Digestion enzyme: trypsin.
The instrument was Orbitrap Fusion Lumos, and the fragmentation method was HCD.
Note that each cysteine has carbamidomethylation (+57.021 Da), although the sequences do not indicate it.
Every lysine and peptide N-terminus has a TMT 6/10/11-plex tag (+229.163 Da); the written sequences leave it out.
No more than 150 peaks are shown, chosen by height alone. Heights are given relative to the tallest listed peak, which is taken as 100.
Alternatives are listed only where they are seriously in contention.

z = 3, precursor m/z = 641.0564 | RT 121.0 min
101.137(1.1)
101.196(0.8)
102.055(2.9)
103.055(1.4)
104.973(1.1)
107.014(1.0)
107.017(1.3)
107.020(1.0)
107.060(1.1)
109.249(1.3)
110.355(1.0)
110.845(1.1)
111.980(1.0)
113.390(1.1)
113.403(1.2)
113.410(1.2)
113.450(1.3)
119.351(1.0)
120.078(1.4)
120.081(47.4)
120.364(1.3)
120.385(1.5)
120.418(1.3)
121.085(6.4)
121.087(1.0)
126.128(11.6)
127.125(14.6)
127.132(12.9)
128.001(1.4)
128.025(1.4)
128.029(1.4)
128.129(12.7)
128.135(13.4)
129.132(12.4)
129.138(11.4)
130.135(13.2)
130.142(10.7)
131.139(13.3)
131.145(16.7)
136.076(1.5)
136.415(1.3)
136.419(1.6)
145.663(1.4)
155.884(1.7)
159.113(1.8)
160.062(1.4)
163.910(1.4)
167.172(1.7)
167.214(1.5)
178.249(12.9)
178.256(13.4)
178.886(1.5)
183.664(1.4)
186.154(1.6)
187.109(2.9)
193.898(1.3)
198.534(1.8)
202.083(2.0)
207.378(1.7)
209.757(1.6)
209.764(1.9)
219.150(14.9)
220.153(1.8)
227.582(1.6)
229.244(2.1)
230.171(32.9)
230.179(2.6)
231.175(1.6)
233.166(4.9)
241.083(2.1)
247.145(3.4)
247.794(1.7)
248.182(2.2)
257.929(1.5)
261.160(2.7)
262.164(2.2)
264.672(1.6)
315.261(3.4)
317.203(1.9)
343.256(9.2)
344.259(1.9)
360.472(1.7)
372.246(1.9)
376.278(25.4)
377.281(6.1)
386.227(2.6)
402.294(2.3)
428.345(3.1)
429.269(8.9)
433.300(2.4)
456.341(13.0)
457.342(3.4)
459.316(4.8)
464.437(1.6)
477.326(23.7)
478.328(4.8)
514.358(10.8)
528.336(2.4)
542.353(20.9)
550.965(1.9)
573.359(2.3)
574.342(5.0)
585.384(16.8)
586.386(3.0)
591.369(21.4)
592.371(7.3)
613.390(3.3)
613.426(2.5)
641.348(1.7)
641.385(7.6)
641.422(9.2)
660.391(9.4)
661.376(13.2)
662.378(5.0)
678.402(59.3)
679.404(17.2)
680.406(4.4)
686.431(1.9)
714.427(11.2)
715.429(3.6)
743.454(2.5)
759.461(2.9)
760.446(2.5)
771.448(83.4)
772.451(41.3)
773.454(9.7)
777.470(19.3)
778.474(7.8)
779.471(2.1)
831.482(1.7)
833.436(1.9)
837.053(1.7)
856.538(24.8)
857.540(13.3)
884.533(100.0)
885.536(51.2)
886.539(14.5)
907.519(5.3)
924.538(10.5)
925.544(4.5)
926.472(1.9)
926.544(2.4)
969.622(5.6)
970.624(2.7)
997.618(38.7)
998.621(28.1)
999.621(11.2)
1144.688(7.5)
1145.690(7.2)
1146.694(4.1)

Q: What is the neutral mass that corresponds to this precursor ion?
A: Take the m/z, subtract 1.00728, multiply what remains by 3, and you get 1920.147 Da.

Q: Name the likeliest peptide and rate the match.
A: LLEEGLIFVSNTK
Reliability: confident
Runners-up: none close

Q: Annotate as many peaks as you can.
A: y1 376.278 | y2 477.326 | y3 591.369 | y4 678.402 | y5 777.470 | y6 924.538 | b1 343.256 | b2 456.341 | b3 585.384 | b4 714.427 | b5 771.448 | b6 884.533 | b7 997.618 | b8 1144.688 | y2-18 459.316 | y3-18 573.359 | y3-17 574.342 | y4-18 660.391 | y4-17 661.376 | y5-18 759.461 | y5-17 760.446 | y6-17 907.519 | a1 315.261 | a2 428.345 | a4 686.431 | a5 743.454 | a6 856.538 | a7 969.622 | VS-28 internal 159.113 | VS internal 187.109 | SN internal 202.083 | FV-28 internal 219.150 | IF-28 internal 233.166 | FV internal 247.145 | IF internal 261.160 | imm E 102.055 | imm F 120.081 | intact tag 230.171 | reporter ion 126.128 | reporter ion 127.125 | reporter ion 127.132 | reporter ion 128.129 | reporter ion 128.135 | reporter ion 129.132 | reporter ion 129.138 | reporter ion 130.135 | reporter ion 130.142 | reporter ion 131.139 | reporter ion 131.145 | FV-28 internal+i 220.153 | intact tag+i 231.175 | b1+i 344.259 | y1+i 377.281 | b2+i 457.342 | y2+i 478.328 | b3+i 586.386 | y3+i 592.371 | y4-17+i 662.378 | y4+i 679.404 | y4+2i 680.406 | b4+i 715.429 | b5+i 772.451 | b5+2i 773.454 | y5+i 778.474 | y5+2i 779.471 | a6+i 857.540 | b6+i 885.536 | b6+2i 886.539 | y6+i 925.544 | y6+2i 926.544 | a7+i 970.624 | b7+i 998.621 | b7+2i 999.621 | b8+i 1145.690 | b8+2i 1146.694

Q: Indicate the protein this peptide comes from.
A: Putative cell wall binding repeat 2-containing protein (Dhaf_4483, B8FWI6), residues 544 to 556.

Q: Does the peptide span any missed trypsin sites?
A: Count: 0.

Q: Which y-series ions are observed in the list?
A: y1, y2, y3, y4, y5 and y6.

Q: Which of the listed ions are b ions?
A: b1, b2, b3, b4, b5, b6, b7 and b8.